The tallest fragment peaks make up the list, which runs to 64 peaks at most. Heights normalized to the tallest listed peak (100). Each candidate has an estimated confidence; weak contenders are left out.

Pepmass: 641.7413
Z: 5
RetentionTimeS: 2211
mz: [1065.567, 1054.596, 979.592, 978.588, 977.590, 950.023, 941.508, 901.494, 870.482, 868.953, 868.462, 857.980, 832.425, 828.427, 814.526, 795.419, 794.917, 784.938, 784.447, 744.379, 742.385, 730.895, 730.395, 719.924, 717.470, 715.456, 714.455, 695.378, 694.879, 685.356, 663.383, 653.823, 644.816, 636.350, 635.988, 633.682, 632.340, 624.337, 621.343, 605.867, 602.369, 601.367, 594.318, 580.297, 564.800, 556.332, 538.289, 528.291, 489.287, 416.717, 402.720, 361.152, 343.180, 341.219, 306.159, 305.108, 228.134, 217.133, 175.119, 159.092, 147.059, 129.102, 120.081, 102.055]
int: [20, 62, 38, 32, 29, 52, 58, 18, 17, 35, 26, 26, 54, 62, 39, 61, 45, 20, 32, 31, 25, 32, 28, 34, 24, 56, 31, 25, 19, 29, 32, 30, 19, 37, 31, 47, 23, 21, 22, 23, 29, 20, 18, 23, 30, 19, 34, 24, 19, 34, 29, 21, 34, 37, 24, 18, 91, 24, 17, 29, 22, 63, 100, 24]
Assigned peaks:
102.055 → imm. E
120.081 → imm. F
175.119 → y_1
343.180 → b_5++
416.717 → b_6++
528.291 → y_5
538.289 → b_4
556.332 → y_10++
580.297 → b_9-H2O++
605.867 → y_11++
633.682 → y_17+++
644.816 → b_10-H2O++
653.823 → b_10++
663.383 → y_12++
685.356 → b_5
719.924 → y_13++
742.385 → y_7
784.447 → y_14++
832.425 → b_6
857.980 → y_15++
870.482 → y_8
901.494 → y_16++
941.508 → y_17-NH3++
950.023 → y_17++
Rank 1: FRPHFFPFTEPSFEIDVKLKVDGQAPR (high)
Mods: none
Calculated mass: 3203.6556 Da
Precursor error: +4.5 ppm
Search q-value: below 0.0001
Taxon: Akkermansia muciniphila
Probably co-isolated: VQIIGFGTFATK, charge 2, m/z 641.36; its peaks: b_2 228.134, b_3 341.219, y_6 624.337, y_8 828.427, y_10 1054.596

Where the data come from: The sample was prepared from Akkermansia muciniphila ATCC BAA-835. Recorded for this sample: strain: MucT (ATCC BAA-835); material: cells; medium: basal medium; treatment: vehicle control; time: 12 h. The enzyme used for digestion was trypsin. Tandem mass spectra were obtained on Orbitrap Exploris 480 by means of HCD fragmentation.